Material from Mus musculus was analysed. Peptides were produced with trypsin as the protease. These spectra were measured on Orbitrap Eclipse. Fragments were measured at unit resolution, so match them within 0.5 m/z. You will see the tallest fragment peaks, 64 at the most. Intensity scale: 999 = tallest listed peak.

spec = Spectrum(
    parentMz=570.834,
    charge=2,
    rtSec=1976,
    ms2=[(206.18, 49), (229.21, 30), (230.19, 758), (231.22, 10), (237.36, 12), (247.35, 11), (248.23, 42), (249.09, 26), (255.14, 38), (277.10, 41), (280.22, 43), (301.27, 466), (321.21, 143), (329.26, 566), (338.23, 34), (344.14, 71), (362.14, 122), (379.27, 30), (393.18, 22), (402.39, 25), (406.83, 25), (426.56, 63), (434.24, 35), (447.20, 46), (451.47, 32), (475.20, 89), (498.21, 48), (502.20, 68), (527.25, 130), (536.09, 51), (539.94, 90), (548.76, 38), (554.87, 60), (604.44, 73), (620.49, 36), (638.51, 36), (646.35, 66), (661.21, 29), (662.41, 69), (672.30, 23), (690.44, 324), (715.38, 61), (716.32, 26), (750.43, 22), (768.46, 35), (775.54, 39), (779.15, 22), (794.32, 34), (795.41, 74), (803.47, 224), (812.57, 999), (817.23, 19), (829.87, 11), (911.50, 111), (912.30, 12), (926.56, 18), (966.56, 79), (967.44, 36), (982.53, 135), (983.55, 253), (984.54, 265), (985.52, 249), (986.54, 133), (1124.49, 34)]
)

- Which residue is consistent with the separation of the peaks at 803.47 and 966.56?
  A residue mass of 163.06, that of tyrosine (Y), matches the observed gap of 163.09.

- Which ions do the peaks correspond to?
  y2 +YR	338.23
y5 +TYL	715.38
y6 +P	812.57
y6++	406.83
b1 +[TMT6plex]-V	329.26
b3 +PT	527.25
b4 +Y	690.44
b5 +L	803.47
b6 +Y	966.56
y2-NH3	321.21
y3-NH3	434.24
y6-NH3	795.41
a1	301.27
a4	662.41
a5	775.54
y5 iso1	716.32
b6 iso1	967.44

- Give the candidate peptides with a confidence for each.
  [TMT6plex]-VPTYLYR (0.99)

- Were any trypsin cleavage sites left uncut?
  None were missed.

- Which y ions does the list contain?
  y2, y5 and y6.

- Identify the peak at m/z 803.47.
  At m/z 803.47: b5, corresponding to the first 5 residues (VPTYL), charge 1+.